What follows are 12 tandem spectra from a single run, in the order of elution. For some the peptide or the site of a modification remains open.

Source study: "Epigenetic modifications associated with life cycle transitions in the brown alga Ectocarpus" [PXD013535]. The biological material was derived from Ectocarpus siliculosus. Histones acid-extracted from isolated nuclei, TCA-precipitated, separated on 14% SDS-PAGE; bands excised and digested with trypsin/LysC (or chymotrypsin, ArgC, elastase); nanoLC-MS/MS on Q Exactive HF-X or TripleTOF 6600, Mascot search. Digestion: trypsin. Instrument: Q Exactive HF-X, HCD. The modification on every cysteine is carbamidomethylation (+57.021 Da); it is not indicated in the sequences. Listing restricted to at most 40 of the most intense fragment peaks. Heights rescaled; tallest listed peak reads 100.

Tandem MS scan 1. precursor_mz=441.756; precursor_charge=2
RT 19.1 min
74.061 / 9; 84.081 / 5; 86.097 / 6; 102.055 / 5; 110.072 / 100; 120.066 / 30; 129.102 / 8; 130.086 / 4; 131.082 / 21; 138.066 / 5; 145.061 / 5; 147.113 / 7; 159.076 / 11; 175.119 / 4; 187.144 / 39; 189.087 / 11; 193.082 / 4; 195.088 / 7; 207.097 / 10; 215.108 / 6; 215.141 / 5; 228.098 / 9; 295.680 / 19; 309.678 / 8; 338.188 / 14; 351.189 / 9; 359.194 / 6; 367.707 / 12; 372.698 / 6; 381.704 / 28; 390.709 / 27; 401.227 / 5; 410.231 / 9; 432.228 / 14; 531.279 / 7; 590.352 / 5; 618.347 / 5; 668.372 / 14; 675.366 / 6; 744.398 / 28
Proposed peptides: unknown

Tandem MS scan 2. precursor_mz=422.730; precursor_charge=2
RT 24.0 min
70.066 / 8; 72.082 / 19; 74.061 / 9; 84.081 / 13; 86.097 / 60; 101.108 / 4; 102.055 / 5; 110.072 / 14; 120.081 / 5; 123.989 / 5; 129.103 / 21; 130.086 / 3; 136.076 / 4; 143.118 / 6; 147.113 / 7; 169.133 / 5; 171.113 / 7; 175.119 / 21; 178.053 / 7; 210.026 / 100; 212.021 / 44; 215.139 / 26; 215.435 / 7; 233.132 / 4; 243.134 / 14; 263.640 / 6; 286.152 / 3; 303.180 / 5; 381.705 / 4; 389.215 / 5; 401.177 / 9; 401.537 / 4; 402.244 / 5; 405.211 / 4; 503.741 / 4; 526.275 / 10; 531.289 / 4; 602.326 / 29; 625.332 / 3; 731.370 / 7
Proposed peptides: {"IEAEVQR": "probable, 95%"}
Bonds covered: 6 of 6 | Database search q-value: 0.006 | Stretches of unproven order: none
Marked peaks:
70.066 / 8 none; 72.082 / 19 imm. V; 74.061 / 9 none; 84.081 / 13 none; 86.097 / 60 imm. L/I; 101.108 / 4 none; 102.055 / 5 imm. E; 110.072 / 14 none; 120.081 / 5 none; 123.989 / 5 none; 129.103 / 21 none; 130.086 / 3 none; 136.076 / 4 none; 143.118 / 6 none; 147.113 / 7 none; 169.133 / 5 none; 171.113 / 7 none; 175.119 / 21 y1+; 178.053 / 7 none; 210.026 / 100 none; 212.021 / 44 none; 215.139 / 26 a2+; 215.435 / 7 none; 233.132 / 4 none; 243.134 / 14 b2+; 263.640 / 6 none; 286.152 / 3 y2-NH3+; 303.180 / 5 y2+; 381.705 / 4 none; 389.215 / 5 none; 401.177 / 9 none; 401.537 / 4 none; 402.244 / 5 y3+; 405.211 / 4 none; 503.741 / 4 none; 526.275 / 10 none; 531.289 / 4 y4+; 602.326 / 29 y5+; 625.332 / 3 none; 731.370 / 7 y6+

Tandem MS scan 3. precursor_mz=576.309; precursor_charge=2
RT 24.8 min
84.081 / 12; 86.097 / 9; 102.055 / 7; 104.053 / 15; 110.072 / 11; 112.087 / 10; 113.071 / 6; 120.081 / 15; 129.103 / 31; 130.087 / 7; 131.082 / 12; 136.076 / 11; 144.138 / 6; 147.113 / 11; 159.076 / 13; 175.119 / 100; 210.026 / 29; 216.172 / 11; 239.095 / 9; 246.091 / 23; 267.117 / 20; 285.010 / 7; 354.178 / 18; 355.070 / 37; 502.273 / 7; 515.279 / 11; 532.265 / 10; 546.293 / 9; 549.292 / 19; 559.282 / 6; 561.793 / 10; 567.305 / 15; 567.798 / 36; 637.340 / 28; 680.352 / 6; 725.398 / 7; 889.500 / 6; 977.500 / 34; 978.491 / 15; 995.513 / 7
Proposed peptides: unknown

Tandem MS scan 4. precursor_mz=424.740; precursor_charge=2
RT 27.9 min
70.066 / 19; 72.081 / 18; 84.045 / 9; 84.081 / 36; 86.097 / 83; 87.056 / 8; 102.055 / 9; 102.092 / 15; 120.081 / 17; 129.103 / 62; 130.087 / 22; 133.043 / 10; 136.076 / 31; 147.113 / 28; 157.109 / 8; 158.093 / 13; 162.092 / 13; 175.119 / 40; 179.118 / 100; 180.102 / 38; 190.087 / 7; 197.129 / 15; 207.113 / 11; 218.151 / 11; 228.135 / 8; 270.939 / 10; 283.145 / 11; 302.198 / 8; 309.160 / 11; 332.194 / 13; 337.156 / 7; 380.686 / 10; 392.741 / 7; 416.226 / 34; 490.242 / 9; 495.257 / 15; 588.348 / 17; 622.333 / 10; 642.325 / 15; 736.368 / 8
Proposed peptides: {"RGFELAR": "possible, 50%", "something else": "possible, 50%"}
Marked peaks:
70.066 / 19 none; 72.081 / 18 none; 84.045 / 9 imm. E-H2O; 84.081 / 36 none; 86.097 / 83 imm. L/I; 87.056 / 8 none; 102.055 / 9 imm. E; 102.092 / 15 none; 120.081 / 17 imm. F; 129.103 / 62 none; 130.087 / 22 none; 133.043 / 10 none; 136.076 / 31 none; 147.113 / 28 none; 157.109 / 8 y1-H2O+; 158.093 / 13 y1-NH3+; 162.092 / 13 none; 175.119 / 40 y1+; 179.118 / 100 none; 180.102 / 38 none; 190.087 / 7 none; 197.129 / 15 none; 207.113 / 11 none; 218.151 / 11 none; 228.135 / 8 none; 270.939 / 10 none; 283.145 / 11 none; 302.198 / 8 none; 309.160 / 11 none; 332.194 / 13 none; 337.156 / 7 none; 380.686 / 10 none; 392.741 / 7 none; 416.226 / 34 precursor-NH3++; 490.242 / 9 b4+; 495.257 / 15 none; 588.348 / 17 none; 622.333 / 10 none; 642.325 / 15 none; 736.368 / 8 none

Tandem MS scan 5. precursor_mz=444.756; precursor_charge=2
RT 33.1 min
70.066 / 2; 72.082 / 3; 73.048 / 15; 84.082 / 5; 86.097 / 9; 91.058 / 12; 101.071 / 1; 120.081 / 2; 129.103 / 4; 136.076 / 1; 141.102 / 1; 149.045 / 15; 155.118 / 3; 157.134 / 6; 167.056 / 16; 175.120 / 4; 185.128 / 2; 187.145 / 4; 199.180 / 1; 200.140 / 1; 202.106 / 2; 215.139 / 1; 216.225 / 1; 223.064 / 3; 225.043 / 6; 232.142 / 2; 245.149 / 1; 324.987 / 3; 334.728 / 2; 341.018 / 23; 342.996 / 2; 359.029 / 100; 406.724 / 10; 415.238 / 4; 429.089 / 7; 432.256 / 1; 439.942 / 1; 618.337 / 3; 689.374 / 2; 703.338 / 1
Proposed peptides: {"K(+14.02)GAGSNKGR": "possible, 55%", "something else": "possible, 45%"}
Marked peaks:
70.066 / 2 none; 72.082 / 3 none; 73.048 / 15 none; 84.082 / 5 imm. K-NH3; 86.097 / 9 none; 91.058 / 12 none; 101.071 / 1 none; 120.081 / 2 none; 129.103 / 4 none; 136.076 / 1 none; 141.102 / 1 none; 149.045 / 15 none; 155.118 / 3 none; 157.134 / 6 none; 167.056 / 16 none; 175.120 / 4 y1+; 185.128 / 2 none; 187.145 / 4 none; 199.180 / 1 none; 200.140 / 1 b2+; 202.106 / 2 none; 215.139 / 1 none; 216.225 / 1 none; 223.064 / 3 none; 225.043 / 6 none; 232.142 / 2 y2+; 245.149 / 1 none; 324.987 / 3 none; 334.728 / 2 none; 341.018 / 23 none; 342.996 / 2 none; 359.029 / 100 none; 406.724 / 10 none; 415.238 / 4 b5+; 429.089 / 7 none; 432.256 / 1 none; 439.942 / 1 none; 618.337 / 3 y6+; 689.374 / 2 y7+; 703.338 / 1 none

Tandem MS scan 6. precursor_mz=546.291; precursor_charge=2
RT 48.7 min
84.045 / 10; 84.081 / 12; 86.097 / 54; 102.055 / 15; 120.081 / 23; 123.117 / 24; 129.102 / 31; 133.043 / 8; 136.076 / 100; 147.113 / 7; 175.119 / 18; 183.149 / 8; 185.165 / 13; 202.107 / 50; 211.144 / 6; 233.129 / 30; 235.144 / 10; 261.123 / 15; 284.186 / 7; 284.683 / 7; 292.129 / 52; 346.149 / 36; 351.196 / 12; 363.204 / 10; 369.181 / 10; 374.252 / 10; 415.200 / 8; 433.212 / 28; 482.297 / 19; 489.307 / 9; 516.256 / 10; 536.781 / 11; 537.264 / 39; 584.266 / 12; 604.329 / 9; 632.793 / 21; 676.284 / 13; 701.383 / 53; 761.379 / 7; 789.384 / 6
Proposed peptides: no peptide assigned

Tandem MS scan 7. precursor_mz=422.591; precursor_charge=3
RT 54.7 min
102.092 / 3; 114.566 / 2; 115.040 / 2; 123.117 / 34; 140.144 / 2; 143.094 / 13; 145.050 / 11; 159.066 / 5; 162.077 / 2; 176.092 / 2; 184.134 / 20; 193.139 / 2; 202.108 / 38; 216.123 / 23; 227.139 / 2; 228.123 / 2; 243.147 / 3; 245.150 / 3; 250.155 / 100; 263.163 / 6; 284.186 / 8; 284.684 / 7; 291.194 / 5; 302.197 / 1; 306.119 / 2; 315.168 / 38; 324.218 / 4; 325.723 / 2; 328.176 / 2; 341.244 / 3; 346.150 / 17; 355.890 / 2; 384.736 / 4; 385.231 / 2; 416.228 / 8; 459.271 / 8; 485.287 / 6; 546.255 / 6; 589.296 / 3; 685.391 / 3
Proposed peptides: no reliable match

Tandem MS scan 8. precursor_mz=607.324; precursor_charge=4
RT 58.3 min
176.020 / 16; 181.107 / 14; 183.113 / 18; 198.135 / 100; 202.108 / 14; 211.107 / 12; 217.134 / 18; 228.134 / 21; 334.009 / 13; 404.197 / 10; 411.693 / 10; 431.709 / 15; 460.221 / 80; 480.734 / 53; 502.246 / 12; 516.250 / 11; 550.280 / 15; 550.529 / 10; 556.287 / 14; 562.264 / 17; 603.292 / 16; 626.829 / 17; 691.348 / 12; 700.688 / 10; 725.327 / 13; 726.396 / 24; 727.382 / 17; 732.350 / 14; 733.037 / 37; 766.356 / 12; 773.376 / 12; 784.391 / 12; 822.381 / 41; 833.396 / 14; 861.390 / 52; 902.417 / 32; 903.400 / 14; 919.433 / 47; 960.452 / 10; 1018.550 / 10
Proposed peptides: {"GDTDM(+15.99)GSKVPKDILVKGIFYAR": "possible, 60%", "something else": "possible, 40%"}
Marked peaks:
176.020 / 16 none; 181.107 / 14 none; 183.113 / 18 none; 198.135 / 100 none; 202.108 / 14 none; 211.107 / 12 none; 217.134 / 18 none; 228.134 / 21 none; 334.009 / 13 none; 404.197 / 10 none; 411.693 / 10 none; 431.709 / 15 none; 460.221 / 80 none; 480.734 / 53 none; 502.246 / 12 none; 516.250 / 11 none; 550.280 / 15 none; 550.529 / 10 none; 556.287 / 14 y4+; 562.264 / 17 none; 603.292 / 16 none; 626.829 / 17 none; 691.348 / 12 none; 700.688 / 10 none; 725.327 / 13 none; 726.396 / 24 y6+; 727.382 / 17 none; 732.350 / 14 none; 733.037 / 37 none; 766.356 / 12 none; 773.376 / 12 none; 784.391 / 12 none; 822.381 / 41 none; 833.396 / 14 none; 861.390 / 52 none; 902.417 / 32 none; 903.400 / 14 none; 919.433 / 47 none; 960.452 / 10 none; 1018.550 / 10 none

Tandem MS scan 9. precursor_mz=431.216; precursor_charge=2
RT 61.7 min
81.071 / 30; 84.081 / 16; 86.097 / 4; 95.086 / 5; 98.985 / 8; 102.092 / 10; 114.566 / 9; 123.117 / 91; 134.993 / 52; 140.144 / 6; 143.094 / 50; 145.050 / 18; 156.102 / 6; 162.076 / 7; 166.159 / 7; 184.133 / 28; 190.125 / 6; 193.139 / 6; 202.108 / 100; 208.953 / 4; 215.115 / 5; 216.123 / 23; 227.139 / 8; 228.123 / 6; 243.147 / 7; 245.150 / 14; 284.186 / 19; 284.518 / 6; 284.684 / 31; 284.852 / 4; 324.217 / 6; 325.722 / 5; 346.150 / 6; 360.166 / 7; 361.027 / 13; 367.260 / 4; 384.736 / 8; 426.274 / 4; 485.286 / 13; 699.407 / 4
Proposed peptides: no confident match

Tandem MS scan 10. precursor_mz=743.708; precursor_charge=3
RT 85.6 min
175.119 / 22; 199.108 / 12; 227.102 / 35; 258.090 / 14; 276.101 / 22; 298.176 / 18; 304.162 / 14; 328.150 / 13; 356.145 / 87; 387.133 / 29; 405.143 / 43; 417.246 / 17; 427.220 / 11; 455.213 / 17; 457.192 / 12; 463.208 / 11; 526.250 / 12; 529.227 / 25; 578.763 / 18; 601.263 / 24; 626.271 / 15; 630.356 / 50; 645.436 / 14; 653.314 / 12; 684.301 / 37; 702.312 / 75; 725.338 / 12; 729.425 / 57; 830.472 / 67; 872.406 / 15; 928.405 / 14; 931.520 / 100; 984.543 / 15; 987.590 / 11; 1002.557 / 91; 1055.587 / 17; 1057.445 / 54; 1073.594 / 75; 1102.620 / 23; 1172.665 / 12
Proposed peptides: no confident match

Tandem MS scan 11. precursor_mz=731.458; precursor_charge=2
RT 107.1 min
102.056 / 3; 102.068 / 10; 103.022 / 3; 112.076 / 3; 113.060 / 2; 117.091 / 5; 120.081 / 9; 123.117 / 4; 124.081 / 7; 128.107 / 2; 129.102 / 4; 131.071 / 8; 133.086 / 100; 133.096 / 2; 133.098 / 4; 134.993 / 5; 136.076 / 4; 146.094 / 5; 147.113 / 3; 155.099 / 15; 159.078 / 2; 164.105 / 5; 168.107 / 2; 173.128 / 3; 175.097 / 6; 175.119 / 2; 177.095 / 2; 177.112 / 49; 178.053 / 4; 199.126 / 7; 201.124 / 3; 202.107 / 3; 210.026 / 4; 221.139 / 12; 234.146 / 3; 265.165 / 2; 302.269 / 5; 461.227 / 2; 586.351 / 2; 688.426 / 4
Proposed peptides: unidentified

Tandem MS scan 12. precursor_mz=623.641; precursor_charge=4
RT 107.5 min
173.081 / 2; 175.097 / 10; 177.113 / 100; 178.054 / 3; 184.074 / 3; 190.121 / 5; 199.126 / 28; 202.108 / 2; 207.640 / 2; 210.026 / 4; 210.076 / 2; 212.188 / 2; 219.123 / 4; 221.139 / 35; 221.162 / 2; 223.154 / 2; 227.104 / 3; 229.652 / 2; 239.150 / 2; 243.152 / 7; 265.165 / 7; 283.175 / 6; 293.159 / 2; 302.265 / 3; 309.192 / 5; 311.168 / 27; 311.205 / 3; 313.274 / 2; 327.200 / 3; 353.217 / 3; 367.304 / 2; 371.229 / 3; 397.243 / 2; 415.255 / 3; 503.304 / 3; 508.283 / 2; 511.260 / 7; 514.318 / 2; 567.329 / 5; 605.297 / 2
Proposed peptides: not identified